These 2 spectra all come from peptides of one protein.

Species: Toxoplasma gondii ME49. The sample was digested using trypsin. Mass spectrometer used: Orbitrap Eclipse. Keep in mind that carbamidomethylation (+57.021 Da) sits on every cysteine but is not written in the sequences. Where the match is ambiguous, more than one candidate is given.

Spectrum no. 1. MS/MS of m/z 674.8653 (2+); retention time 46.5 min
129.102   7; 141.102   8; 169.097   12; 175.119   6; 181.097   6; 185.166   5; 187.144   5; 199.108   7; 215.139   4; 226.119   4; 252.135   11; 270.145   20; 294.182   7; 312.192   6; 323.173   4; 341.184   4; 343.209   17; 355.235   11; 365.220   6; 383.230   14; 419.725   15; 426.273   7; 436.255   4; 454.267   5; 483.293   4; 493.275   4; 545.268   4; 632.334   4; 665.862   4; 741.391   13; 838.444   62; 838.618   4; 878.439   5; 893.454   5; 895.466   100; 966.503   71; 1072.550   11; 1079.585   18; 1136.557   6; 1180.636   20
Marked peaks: y1 +R (175.119); y3 +AP (343.209); y5 +SD (545.268); y7 +PV (741.391); y8 +P (838.444); y8²⁺ (419.725); y9 +G (895.466); y10 +A (966.503); y11 +L (1079.585); y12 +T (1180.636); b2 +AP (169.097); b3 +T (270.145); b4 +L (383.230); b5 +A (454.267); y9-NH3 (878.439); b3-H2O (252.135); b4-H2O (365.220); b5-H2O (436.255); b6-H2O (493.275); a2 (141.102); a4 (355.235); a5 (426.273); precursor-H2O²⁺ (665.862); int. PT-H2O (181.097); int. TL-CO (187.144); int. PT (199.108); int. TL (215.139); int. AGP (226.119); int. PPV (294.182); int. PTL (312.192); int. AGPP (323.173)
Interpretation: APTLAGPPVSDAPR
Probability correct: 99%

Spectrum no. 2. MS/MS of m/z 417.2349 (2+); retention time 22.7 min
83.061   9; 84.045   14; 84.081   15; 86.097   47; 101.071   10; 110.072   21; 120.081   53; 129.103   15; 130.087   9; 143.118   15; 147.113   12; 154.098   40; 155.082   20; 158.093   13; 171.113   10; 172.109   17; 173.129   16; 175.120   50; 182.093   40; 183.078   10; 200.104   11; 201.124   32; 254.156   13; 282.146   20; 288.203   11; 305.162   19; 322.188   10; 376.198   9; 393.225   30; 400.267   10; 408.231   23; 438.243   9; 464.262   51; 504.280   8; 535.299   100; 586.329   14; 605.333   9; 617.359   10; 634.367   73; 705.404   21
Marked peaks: y1 +R (175.120); y2 +F (322.188); y3 +A (393.225); y4 +A (464.262); y5 +A (535.299); y6 +V (634.367); y7 +A (705.404); b2 +QA (200.104); y1-NH3 (158.093); y2-NH3 (305.162); y3-NH3 (376.198); b2-H2O (182.093); b2-NH3 (183.078); b3-NH3 (282.146); a1 (101.071); a2 (172.109); precursor-H2O²⁺ (408.231); int. AV-CO (143.118); int. AV (171.113); Imm-Q-NH3 (84.045); Imm-F (120.081)
Interpretation: QAVAAAFR
Probability correct: 99%

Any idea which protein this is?
Uncharacterized protein (TGME49_226660, S8F0Z2).